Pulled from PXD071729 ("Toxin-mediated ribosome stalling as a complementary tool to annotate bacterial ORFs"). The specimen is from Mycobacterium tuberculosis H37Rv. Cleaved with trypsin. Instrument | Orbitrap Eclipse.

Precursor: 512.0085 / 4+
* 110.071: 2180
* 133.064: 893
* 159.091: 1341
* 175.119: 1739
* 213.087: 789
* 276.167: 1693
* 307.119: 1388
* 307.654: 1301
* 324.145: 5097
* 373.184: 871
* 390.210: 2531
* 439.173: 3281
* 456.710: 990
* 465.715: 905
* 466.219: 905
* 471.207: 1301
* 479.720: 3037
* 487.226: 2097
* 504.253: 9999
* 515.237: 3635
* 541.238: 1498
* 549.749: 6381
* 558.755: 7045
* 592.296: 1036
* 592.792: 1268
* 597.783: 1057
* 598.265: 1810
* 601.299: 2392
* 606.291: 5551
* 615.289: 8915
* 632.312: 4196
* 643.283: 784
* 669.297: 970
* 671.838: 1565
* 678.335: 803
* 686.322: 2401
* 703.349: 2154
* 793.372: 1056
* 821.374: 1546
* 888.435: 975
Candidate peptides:
* WHDPWVHASLLAQNNTR, high, 99%
Modifications: none
Elemental formula: C92H133N29O25
Bond coverage: 12 of 16
Protein: MPT51/MPB51 antigen (mpt51, P9WQN7)
Residues: 209-225
Precursor neutral mass: 2044.005 Da
Peak annotations: y4 504.253, b9^2+ 558.755, b9-H2O^2+ 549.749, b10-H2O^2+ 606.291, b2 324.145, y5 632.312, b8^2+ 515.237, b3 439.173, b7^2+ 479.720, y3 390.210, y6-NH3 686.322, immonium H 110.071, y6 703.349, y4-NH3 487.226, y1 175.119, y2 276.167, b11^2+ 671.838, b6 821.374, immonium W 159.091, y5-H2O^2+ 307.654, y3-NH3 373.184, PWVHAS internal 678.335, DP internal 213.087